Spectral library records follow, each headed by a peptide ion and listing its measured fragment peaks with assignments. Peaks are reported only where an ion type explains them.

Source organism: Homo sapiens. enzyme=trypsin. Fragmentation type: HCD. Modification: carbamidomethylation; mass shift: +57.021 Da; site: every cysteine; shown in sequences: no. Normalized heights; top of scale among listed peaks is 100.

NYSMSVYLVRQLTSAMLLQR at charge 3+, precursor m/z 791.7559
250.1185	38	a2
261.0880	3	b2-17
278.1138	18	b2
347.1349	10	b3-18
365.1454	3	b3
416.2633	2	y3
529.3494	3	y4
660.3806	4	y5
764.9495	9	y13^2+
818.4527	9	y7
846.4882	28	y14^2+
846.9836	35	y14^2+ isotope
896.0226	13	y15^2+
919.5042	11	y8
939.5380	46	y16^2+
1005.0528	27	y17^2+
1039.5664	7	y18-18^2+
1048.5734	100	y18^2+
Confidence in the match: near certain, 99%

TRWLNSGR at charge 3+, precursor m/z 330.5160
112.0877	14	imm. R-17
158.0931	27	y1-17
159.0924	41	imm. W
175.1197	45	y1
222.6223	15	b3^2+
232.1414	36	y2
241.1303	48	b2-17
258.1570	78	b2
319.1736	90	y3
415.2061	12	y4-18
416.1904	100	y4-17
416.2409	12	a3
433.2169	78	y4
436.2314	12	y7-17^2+
444.2370	64	b3
529.3260	22	a4
557.3218	34	b4
Confidence in the match: near certain, 99%